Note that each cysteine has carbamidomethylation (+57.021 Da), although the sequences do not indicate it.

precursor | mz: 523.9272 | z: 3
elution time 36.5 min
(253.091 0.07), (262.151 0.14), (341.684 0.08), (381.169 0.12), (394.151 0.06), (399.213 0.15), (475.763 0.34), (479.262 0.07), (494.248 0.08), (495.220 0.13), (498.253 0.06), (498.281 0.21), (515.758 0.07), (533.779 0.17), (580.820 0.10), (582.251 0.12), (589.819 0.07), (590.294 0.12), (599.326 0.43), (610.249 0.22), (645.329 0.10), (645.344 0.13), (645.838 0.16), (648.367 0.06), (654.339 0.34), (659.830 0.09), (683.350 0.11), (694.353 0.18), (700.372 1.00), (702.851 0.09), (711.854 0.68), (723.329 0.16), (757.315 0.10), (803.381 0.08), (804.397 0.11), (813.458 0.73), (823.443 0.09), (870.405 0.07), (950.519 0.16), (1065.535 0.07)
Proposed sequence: FDELDHLTTVHSR - uncertain, 50%; or FDEIDHLTTVHSR - uncertain, 50%
Leucine and isoleucine cannot be told apart here.
Measured neutral mass: 1568.760 Da
Annotated peaks (first sequence): 700.372 [y6], 813.458 [y7], 711.854 [y12^2], 599.326 [y5], 475.763 [y8^2], 654.339 [y11^2], 498.281 [y4], 950.519 [y8], 399.213 [y3], 262.151 [y2], 495.220 [int. ELDH], 683.350 [y6-NH3], 645.329 [y11-H2O^2], 757.315 [b6], 580.820 [y10-H2O^2], 702.851 [y12-H2O^2], 341.684 [y6-H2O^2], 589.819 [y10^2], 479.262 [int. LDHL], 1065.535 [y9], 253.091 [int. DH], 870.405 [b7]

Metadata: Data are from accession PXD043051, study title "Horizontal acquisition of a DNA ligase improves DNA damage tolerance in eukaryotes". The sample was taken from Adineta vaga. Conditions of this sample: material: whole animal soluble protein extract. Proteolysis: trypsin. The peptides were measured on timsTOF Pro.